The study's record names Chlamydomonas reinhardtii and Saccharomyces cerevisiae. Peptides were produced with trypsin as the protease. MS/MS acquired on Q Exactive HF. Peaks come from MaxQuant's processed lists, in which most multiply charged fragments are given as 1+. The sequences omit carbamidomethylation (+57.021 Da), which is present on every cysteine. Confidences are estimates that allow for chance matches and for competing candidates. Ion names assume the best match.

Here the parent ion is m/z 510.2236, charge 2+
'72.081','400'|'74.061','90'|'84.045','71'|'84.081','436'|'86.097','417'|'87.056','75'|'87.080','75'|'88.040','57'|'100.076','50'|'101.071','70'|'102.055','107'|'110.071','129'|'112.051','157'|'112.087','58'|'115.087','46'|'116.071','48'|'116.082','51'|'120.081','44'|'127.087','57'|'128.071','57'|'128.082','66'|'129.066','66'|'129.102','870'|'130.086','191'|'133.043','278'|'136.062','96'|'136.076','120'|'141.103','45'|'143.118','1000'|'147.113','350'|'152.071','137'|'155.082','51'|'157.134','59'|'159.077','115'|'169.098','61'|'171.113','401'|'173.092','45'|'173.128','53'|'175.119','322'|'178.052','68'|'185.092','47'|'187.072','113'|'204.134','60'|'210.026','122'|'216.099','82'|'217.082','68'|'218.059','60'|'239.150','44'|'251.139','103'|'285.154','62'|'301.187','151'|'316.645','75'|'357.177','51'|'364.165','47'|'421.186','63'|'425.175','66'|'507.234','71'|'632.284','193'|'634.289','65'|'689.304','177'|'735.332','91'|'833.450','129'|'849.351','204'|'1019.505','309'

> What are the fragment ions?
y1+ at 147.113 | y2+ at 204.134 | y3+ at 364.165 | y4+ at 421.186 | y6+ at 632.284 | y6++ at 316.645 | y7+ at 689.304 | y8++ at 425.175 | b2+ at 171.113 | y1-H2O+ at 129.102 | y1-NH3+ at 130.086 | a2+ at 143.118 | immonium K-NH3 at 84.081 | immonium L/I at 86.097 | immonium N at 87.056 | immonium C(cam) at 133.043

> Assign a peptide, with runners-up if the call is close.
GICGPNGCGK (99%)

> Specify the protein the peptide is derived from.
Elongation factor 3A (YEF3, P16521, Saccharomyces cerevisiae), residues 460 to 469.